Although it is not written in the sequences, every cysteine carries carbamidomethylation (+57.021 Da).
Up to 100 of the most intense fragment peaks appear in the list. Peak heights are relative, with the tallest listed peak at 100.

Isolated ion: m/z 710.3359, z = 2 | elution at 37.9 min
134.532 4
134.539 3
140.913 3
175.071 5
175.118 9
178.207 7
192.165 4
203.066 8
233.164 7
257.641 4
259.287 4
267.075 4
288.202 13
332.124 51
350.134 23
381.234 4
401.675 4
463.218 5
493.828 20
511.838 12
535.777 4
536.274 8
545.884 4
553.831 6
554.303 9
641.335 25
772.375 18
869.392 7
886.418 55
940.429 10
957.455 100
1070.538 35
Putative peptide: DSFLANMSHEIR
Chance of being right: 98%
Mods: none
Molecular formula: C60H94N18O20S
Precursor mass error: -2.8 ppm
Intensity explained: 79%
Protein: Sensory/regulatory protein RpfC (Fjoh_3925, A5FCZ0)
Residues: 184-195
Identified fragments:
mz,ion
175.12,y1
288.20,y2
554.30,y4
641.34,y5
772.38,y6
886.42,y7
957.46,y8
1070.54,y9
535.78,y9(2+)
203.07,b2
350.13,b3
463.22,b4
869.39,y7-NH3
940.43,y8-NH3
332.12,b3-H2O
175.07,a2

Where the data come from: The sample under study is from Flavobacterium johnsoniae UW101. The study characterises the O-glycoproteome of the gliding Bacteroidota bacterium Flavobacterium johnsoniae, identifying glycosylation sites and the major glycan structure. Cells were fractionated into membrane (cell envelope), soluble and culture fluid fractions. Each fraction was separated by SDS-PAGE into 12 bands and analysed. The sample was digested using trypsin. Recorded on Orbitrap Fusion Lumos.